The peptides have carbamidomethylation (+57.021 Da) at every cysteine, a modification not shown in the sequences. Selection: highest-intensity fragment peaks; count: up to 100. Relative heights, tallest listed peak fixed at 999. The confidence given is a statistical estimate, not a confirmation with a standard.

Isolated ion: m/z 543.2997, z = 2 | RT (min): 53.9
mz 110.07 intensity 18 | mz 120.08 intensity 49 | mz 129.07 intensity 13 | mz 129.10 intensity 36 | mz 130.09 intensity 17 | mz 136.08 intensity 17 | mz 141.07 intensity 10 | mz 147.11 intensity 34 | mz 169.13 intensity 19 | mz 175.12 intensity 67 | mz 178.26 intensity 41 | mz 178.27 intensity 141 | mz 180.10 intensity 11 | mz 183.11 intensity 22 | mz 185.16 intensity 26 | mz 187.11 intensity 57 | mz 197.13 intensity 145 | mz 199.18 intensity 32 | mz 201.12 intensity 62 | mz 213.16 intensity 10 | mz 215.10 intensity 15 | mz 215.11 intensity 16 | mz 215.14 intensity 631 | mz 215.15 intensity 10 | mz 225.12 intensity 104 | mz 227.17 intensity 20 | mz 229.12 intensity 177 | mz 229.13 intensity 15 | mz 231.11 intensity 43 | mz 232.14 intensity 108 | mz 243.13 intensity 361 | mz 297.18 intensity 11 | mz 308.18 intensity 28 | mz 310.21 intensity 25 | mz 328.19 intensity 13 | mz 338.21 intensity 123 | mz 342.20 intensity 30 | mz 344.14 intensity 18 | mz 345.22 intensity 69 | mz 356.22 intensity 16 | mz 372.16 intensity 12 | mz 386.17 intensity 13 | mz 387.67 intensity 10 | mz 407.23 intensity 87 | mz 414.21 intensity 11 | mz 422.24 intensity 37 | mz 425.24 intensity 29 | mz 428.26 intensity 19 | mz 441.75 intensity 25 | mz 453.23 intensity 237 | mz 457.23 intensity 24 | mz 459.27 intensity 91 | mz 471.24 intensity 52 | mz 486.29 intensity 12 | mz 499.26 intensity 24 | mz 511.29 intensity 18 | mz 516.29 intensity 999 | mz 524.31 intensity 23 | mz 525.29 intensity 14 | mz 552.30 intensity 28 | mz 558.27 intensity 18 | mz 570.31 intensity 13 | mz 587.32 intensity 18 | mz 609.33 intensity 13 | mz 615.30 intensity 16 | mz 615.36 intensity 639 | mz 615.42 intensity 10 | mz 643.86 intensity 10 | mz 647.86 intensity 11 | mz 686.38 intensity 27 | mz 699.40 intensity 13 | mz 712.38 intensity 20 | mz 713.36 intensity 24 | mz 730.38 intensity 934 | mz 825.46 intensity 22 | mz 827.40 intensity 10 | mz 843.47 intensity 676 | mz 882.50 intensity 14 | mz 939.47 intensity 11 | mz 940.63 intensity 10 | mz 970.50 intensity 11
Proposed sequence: ELLDVGNIGR 99%
PTMs: none
Molecular formula: C46H80N14O16
Calculated mass: 1084.5877 Da
Precursor error: -2.6 ppm
Share of listed intensity explained: 83%
Bond coverage: 8 of 9
Protein match: 1-phosphatidylinositol 4,5-bisphosphate phosphodiesterase (PLCB1, A0A096NVH5)
Observed mass: 1084.585 Da
Order taken from the database: E1-L2
Fragment matches:
y1 175.12
y2 232.14
y3 345.22
y4 459.27
y5 516.29
y6 615.36
y6^2+ 308.18
y7 730.38
y8 843.47
y8^2+ 422.24
b2 243.13
b3 356.22
b4 471.24
b5 570.31
y2-17 215.11
y5-17 499.26
y7-18 712.38
y7-17 713.36
y8-18 825.46
b2-18 225.12
b3-18 338.21
b4-18 453.23
b5-18 552.30
b6-18 609.33
a2 215.14
internal DV-28 187.11
internal LL-28 199.18
internal LD-28 201.12
internal DV 215.10
internal LL 227.17
internal LD 229.12
internal LDV 328.19
internal LLD 342.20
internal DVGN 386.17

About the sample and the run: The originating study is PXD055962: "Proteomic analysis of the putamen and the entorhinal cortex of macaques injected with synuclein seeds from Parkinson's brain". Sample details: organism: Papio (baboon). The peptides come from proteins digested with trypsin. MS2 spectra: HCD, acquired on Orbitrap Fusion Lumos.